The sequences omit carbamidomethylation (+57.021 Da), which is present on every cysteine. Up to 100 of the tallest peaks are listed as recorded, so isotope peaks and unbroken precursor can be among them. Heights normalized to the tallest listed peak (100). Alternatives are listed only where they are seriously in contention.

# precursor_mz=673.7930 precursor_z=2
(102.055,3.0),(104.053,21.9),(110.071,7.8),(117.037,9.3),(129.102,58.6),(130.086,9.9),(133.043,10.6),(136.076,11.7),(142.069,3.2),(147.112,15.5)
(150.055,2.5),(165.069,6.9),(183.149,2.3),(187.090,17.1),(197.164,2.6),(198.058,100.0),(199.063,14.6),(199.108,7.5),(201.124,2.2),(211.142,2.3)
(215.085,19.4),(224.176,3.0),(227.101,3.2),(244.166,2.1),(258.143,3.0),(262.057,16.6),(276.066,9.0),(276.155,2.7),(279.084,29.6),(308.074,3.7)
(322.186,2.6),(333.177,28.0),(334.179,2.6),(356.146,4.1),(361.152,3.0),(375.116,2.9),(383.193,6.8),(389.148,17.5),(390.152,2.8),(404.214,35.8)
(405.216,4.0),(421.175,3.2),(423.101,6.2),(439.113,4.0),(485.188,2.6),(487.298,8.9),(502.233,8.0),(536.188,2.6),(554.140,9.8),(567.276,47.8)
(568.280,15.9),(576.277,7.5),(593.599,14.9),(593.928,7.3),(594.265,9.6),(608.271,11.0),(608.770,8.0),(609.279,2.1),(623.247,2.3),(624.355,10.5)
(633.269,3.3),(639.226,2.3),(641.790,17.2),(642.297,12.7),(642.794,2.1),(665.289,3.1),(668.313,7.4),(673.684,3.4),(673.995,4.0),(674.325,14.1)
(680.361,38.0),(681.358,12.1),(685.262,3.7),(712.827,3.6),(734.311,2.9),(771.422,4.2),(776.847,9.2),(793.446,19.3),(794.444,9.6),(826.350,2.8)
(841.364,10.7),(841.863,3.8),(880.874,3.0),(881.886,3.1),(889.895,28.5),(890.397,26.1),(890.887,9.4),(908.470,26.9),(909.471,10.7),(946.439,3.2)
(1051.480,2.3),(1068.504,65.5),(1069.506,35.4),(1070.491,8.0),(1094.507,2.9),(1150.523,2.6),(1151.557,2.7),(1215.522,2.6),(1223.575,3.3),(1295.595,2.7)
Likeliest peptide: MM(+15.99)CDIIYAGEK
How sure: 0.98
PTMs: oxidation on M2 | Calculated monoisotopic mass: 1345.5716 Da | Precursor error: -0.1 ppm | Explained intensity: 57% | Taxon: Homo sapiens | Residues whose order the peaks leave open: none
Peaks accounted for: 102.06 (imm(E)), 104.05 (imm(M)), 129.10 (y1-18), 130.09 (y1-17), 133.04 (imm(C(cam))), 136.08 (imm(Y)), 147.11 (y1), 215.09 (b2-64), 258.14 (y2-18), 276.07 (internal CD), 276.16 (y2), 279.08 (b2), 308.07 (internal M(+15.99)C), 333.18 (y3), 334.18 (y3 M+1), 375.12 (b3-64), 389.15 (internal CDI), 390.15 (internal CDI M+1), 404.21 (y4), 405.22 (internal IYAG), 423.10 (internal M(+15.99)CD), 439.11 (b3), 502.23 (internal CDII), 554.14 (b4), 567.28 (y5), 568.28 (y5 M+1), 608.27 (y10^2+), 608.77 (y10^2+ M+1), 641.79 (parent-64^2+), 642.30 (parent-64^2+ M+1), 642.79 (parent-64^2+ M+2), 680.36 (y6), 793.45 (y7), 794.44 (y7 M+1), 908.47 (y8), 909.47 (y8 M+1), 1051.48 (y9-17), 1068.50 (y9), 1069.51 (y9 M+1)

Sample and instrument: The origin of the sample is Homo sapiens. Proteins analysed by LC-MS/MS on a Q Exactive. Sample details: method: Q Exactive, LC-MS/MS. Fragmentation: HCD.